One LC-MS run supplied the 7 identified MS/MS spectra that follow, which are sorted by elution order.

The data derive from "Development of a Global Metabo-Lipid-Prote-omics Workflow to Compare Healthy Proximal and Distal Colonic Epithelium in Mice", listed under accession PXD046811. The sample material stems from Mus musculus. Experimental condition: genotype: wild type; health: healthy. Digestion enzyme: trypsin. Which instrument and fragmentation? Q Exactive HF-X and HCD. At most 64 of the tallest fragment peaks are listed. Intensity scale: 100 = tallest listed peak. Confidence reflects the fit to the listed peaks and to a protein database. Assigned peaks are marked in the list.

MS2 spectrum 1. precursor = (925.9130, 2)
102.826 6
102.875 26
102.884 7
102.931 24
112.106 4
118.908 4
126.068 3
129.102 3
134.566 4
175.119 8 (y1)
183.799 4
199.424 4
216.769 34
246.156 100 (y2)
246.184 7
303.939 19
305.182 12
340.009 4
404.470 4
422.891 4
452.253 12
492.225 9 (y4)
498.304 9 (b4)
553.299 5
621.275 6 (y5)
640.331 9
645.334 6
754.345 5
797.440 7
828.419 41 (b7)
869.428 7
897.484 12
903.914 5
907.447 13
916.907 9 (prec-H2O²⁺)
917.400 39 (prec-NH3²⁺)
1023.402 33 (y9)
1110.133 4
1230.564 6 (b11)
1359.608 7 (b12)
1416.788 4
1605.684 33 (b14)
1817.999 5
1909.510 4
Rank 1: RVIENTDGSEEEMDAR - 90%
Modified residues: none
Error: +0.1 ppm
Species: Mus musculus
Observed mass: 1849.811 Da

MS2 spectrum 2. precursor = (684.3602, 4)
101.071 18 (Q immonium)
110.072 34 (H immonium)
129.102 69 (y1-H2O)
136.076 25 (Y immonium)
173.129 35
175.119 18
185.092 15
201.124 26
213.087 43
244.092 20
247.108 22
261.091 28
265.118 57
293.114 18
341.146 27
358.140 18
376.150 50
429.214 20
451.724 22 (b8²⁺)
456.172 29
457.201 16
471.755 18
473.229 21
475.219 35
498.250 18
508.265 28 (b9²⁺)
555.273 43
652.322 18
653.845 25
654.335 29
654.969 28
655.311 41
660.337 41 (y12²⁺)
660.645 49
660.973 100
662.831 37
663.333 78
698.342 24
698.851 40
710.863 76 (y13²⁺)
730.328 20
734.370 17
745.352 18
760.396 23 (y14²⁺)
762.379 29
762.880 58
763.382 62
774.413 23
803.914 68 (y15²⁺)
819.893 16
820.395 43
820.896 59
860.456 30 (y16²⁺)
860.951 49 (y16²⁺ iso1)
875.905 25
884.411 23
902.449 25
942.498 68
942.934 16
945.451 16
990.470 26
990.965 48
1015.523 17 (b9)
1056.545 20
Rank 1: FKHSSTDVLLSVTGEQYGRPISGQK - 90%
Modified residues: none
Error: +1.1 ppm
Species: Mus musculus
Observed mass: 2733.412 Da
Further peaks fit a co-eluting peptide: SDKWIDIHNPATNEVVGR (3+, m/z 684.35): 175.12 = y1, 745.35 = b6, 774.41 = y7, 942.50 = y9, 1056.55 = y10

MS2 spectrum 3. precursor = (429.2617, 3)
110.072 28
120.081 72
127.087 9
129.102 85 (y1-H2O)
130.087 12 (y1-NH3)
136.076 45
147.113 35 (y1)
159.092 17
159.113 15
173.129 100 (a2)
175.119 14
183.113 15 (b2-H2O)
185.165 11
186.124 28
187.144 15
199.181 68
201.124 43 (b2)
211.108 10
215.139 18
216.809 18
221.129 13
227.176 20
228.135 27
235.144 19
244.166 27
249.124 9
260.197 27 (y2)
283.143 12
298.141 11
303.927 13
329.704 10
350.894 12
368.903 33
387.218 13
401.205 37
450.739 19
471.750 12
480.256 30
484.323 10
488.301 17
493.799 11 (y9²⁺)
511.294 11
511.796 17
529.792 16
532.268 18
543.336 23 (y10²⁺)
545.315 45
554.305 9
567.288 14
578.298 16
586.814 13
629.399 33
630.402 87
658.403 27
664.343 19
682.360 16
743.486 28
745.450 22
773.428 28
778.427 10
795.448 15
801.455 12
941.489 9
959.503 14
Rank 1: SLVGKDVVVELK - 90%
Modified residues: none
Error: -1.6 ppm
Species: Mus musculus
Observed mass: 1284.763 Da

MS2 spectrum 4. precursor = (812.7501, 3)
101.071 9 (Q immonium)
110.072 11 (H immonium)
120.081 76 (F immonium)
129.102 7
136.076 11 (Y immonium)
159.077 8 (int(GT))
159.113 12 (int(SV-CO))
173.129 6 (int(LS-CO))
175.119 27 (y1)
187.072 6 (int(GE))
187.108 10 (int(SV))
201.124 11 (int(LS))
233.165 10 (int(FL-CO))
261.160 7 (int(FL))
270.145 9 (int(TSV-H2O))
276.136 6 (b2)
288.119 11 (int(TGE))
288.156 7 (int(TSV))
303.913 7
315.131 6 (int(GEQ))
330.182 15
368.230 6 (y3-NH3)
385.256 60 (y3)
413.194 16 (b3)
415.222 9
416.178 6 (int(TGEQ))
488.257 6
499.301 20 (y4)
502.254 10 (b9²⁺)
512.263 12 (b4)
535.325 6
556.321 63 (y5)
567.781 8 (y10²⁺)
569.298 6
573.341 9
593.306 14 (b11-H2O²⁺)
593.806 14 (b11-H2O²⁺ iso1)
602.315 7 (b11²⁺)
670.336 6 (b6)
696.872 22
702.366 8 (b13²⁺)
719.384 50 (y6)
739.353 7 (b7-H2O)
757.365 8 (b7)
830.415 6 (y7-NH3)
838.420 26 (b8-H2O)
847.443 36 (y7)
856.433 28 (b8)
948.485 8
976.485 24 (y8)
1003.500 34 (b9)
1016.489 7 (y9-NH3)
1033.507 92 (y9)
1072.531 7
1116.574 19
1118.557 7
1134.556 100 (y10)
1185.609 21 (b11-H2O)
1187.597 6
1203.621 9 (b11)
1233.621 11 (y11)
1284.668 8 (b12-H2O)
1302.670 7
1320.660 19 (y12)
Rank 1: FQHVGTSVFLSVTGEQYGNPIR - 99%
Modified residues: none
Error: +2.1 ppm
Species: Mus musculus
Observed mass: 2435.228 Da

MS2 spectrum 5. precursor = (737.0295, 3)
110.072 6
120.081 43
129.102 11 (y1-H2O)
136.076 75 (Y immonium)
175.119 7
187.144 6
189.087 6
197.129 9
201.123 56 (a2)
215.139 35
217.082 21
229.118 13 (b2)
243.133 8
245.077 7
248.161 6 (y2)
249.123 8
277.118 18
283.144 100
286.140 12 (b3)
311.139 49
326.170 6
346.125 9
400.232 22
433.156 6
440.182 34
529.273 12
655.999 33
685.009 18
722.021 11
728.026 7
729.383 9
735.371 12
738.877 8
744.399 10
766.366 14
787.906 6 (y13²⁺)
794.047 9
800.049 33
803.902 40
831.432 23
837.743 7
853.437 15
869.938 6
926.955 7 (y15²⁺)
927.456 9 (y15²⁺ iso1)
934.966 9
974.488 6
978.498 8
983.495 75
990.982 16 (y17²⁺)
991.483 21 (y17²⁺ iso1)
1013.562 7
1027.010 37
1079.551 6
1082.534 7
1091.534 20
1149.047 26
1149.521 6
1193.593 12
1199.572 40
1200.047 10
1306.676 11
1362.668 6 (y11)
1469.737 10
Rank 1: DLGADYVLTEEELRMPETK - 90%
Modified residues: none
Error: +2.1 ppm
Species: Mus musculus
Observed mass: 2208.067 Da

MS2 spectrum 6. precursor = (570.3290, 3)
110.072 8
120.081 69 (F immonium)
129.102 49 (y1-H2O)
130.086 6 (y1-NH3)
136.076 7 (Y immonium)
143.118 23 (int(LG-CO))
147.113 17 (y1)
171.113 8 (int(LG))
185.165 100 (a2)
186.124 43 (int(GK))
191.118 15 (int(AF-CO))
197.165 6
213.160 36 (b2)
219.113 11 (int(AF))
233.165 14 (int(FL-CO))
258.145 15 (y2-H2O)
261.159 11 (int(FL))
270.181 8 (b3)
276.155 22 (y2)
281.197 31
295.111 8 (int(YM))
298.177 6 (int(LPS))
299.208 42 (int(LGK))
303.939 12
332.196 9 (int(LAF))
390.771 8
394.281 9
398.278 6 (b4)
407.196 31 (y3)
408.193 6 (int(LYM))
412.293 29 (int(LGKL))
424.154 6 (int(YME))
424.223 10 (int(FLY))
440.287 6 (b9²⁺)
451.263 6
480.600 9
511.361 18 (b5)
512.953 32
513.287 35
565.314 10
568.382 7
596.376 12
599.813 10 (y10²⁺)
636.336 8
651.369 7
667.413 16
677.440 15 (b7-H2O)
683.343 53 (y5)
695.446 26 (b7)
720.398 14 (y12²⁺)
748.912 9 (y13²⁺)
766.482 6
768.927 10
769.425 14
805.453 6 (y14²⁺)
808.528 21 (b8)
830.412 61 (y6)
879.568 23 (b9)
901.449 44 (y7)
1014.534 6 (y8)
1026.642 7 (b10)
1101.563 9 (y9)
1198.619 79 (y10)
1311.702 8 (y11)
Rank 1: VLGKLPSLAFLYMEK - 99%
Modified residues: none
Error: +1.1 ppm
Species: Mus musculus
Observed mass: 1707.965 Da

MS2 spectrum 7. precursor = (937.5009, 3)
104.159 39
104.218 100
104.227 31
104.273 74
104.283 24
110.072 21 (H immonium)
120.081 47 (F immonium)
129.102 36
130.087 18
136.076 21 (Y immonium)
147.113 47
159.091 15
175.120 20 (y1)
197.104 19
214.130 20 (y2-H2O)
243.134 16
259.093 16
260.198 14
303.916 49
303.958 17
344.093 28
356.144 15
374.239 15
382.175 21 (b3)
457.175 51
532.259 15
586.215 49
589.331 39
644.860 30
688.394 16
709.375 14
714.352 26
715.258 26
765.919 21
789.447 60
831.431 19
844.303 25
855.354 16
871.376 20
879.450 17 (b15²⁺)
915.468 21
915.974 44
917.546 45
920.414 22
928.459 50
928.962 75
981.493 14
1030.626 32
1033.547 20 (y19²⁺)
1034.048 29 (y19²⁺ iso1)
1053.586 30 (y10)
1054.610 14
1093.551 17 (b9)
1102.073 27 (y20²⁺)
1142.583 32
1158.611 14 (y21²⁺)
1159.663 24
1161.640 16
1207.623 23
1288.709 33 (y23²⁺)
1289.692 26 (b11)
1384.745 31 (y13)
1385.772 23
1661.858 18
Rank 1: YAFLLHGYQPVHPSFPVEVLINGGR - 90%
Modified residues: none
Error: +3.7 ppm
Species: Mus musculus
Observed mass: 2809.481 Da